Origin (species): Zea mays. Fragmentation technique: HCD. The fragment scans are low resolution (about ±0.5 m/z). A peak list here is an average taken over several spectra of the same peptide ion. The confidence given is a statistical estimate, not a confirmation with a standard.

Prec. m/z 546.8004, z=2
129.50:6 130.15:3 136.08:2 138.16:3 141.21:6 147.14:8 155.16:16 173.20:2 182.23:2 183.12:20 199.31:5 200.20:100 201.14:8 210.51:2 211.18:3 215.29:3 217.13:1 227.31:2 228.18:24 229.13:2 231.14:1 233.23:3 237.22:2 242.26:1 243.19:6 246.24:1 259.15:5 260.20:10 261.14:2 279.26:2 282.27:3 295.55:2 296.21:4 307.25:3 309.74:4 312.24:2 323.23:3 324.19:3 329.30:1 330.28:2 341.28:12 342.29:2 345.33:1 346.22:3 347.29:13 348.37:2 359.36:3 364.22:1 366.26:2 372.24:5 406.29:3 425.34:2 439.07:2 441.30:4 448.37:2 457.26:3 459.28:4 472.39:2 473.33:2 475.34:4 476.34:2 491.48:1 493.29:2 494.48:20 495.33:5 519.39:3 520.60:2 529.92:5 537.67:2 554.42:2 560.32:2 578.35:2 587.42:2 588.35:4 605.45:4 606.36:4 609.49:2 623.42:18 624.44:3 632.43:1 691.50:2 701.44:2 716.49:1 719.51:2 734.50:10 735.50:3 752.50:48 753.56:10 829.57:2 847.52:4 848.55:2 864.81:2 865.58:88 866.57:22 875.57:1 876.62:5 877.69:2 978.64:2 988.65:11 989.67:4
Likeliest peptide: NLLEEFSLK (firm, 99%)
Chemical formula: C50H81N11O16
Intensity explained: 64%
Cleavages seen: 8 of 8
Stretches of unproven order: none
Peak identities: [(130.15, "y1-NH3+"), (147.14, "y1+"), (200.20, "a2+"), (211.18, "b2-NH3+"), (228.18, "b2+"), (243.19, "y2-NH3+"), (260.20, "y2+"), (323.23, "b3-H2O+"), (330.28, "y3-NH3+"), (341.28, "b3+"), (347.29, "y3+"), (494.48, "y4+"), (495.33, "y4+ 13C"), (605.45, "y5-H2O+"), (606.36, "y5-NH3+"), (623.42, "y5+"), (624.44, "y5+ 13C"), (734.50, "y6-H2O+"), (752.50, "y6+"), (753.56, "y6+ 13C"), (847.52, "y7-H2O+"), (865.58, "y7+"), (866.57, "y7+ 13C"), (978.64, "y8+")]